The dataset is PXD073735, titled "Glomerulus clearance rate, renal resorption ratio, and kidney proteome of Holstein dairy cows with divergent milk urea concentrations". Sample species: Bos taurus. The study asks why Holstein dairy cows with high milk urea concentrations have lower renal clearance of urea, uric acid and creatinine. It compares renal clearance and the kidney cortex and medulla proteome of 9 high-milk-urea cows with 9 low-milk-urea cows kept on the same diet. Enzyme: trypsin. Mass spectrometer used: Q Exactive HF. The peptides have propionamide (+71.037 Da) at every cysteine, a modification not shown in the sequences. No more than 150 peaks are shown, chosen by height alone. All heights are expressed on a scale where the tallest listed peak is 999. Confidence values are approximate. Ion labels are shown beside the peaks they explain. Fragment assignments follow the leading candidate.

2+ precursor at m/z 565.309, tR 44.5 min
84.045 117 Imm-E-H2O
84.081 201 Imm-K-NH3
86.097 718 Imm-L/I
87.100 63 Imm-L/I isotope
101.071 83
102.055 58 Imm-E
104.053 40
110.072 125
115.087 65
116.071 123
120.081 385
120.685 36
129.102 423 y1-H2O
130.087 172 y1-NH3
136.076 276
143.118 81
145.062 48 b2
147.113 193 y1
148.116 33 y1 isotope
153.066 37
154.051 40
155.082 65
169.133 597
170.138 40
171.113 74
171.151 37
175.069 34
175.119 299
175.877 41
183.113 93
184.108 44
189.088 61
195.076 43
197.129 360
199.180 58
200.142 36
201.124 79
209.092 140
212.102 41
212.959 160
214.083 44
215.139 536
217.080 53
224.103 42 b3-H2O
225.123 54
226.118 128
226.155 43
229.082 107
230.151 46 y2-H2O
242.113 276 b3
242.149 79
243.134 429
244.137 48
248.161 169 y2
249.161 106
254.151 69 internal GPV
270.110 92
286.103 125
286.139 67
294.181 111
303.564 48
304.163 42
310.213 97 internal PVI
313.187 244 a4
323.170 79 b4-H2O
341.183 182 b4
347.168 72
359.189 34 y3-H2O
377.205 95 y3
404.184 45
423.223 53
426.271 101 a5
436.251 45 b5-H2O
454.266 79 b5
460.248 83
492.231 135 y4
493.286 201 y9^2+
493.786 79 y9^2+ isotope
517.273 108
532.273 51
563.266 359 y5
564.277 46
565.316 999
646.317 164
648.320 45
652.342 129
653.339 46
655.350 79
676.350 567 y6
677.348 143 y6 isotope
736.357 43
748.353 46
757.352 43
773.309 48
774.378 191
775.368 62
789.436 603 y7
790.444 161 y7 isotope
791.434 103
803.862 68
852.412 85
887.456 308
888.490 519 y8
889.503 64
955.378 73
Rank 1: SGPVILADETK (confidence 0.99)
Modified residues: none
Monoisotopic mass: 1128.6027 Da
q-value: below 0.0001
Protein: ADP ribosylation factor interacting protein 1 (ARFIP1, F1MAV2)
Protein's organism: Bos taurus
Precursor neutral mass: 1128.603 Da